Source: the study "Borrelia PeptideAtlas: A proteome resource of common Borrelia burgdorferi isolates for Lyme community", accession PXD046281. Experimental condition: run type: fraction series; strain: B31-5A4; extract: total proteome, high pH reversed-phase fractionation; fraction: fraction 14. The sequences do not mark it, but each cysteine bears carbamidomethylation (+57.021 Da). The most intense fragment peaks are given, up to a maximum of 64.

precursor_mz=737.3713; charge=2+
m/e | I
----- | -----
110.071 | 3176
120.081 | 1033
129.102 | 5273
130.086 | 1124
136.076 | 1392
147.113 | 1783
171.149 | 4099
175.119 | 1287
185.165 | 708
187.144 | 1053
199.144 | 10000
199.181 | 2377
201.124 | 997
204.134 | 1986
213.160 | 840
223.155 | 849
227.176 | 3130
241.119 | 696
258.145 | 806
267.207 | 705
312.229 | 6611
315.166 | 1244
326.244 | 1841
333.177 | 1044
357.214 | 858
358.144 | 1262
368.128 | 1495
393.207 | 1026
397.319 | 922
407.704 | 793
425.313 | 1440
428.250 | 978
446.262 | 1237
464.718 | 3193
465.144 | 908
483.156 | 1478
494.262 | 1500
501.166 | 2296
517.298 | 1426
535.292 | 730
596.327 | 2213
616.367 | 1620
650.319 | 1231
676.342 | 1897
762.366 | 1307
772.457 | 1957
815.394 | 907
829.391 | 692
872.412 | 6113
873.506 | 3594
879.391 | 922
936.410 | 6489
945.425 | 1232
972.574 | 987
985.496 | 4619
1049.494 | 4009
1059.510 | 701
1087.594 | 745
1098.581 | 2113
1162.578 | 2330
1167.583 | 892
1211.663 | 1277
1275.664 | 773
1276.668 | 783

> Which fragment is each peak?
- y1 +K, 147.11
- b2 +VV, 199.14
- b3 +I, 312.23
- b7, 872.41
- b8 +L, 985.50
- b9 +L, 1098.58
- y1-H2O, 129.10
- y1-NH3, 130.09
- a2, 171.15
- imm. H, 110.07

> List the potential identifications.
VVIHT[Phospho]QNLLNDK
Confidence: confident